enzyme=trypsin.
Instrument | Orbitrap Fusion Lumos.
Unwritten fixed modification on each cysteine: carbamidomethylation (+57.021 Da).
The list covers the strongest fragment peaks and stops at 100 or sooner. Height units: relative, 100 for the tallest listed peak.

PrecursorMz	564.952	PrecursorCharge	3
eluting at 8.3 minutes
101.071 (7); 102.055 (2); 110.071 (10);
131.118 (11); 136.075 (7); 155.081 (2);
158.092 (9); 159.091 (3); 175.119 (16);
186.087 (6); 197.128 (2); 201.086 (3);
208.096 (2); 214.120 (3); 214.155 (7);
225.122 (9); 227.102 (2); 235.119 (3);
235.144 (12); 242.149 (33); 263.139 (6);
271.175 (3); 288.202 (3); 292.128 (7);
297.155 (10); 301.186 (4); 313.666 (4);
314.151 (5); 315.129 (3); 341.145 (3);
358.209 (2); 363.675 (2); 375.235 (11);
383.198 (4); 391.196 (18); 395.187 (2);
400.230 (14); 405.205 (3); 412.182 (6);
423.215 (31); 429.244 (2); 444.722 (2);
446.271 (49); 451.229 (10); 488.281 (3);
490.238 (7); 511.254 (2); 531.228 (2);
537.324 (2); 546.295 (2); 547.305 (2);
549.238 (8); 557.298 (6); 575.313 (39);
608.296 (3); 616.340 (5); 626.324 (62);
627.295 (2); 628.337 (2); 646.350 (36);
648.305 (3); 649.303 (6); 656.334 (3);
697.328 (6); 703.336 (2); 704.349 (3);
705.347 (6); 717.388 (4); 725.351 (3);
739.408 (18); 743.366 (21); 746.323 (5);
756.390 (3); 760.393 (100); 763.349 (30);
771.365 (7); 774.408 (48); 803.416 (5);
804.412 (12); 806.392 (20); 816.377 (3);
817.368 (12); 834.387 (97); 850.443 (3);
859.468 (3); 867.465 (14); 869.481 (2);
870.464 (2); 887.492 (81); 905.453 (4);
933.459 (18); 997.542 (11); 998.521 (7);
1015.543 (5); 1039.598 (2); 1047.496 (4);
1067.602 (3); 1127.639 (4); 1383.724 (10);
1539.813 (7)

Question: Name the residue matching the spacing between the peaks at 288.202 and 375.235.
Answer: The spacing comes out at 87.033. That corresponds to serine (S), residue mass 87.032.

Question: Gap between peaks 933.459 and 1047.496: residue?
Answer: The residue mass of asparagine (N) is 114.043, which matches the gap of 114.037.

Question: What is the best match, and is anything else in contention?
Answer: WVHPENAVNAEASLR
How sure: 99%
Close rivals: none

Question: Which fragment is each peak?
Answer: {"imm(E)": 102.06, "imm(H)": 110.07, "y_1-NH3": 158.09, "imm(W)": 159.09, "y_1": 175.12, "internal NA": 186.09, "internal AE": 201.09, "internal VN": 214.12, "internal PE": 227.10, "internal HP": 235.12, "y_2-NH3": 271.18, "y_2": 288.20, "internal ENA": 315.13, "internal PEN": 341.15, "y_3-NH3": 358.21, "y_3": 375.24, "b_3-H2O": 405.21, "internal PENA": 412.18, "b_3": 423.22, "y_4-NH3": 429.24, "y_4": 446.27, "internal PENAV": 511.25, "y_5-H2O": 557.30, "y_5": 575.31, "y_6-H2O": 628.34, "y_6": 646.35, "b_5": 649.30, "y_13^2+": 704.35, "y_7-NH3": 743.37, "b_6-NH3": 746.32, "y_7": 760.39, "b_6": 763.35, "a_7": 806.39, "b_7-H2O": 816.38, "b_7-NH3": 817.37, "b_7": 834.39, "y_8": 859.47, "b_8": 933.46, "b_9": 1047.50}

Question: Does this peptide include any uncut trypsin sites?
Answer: No missed sites.

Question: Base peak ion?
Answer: m/z 760.393 is y_7: the last 7 residues (NAEASLR), charge 1+.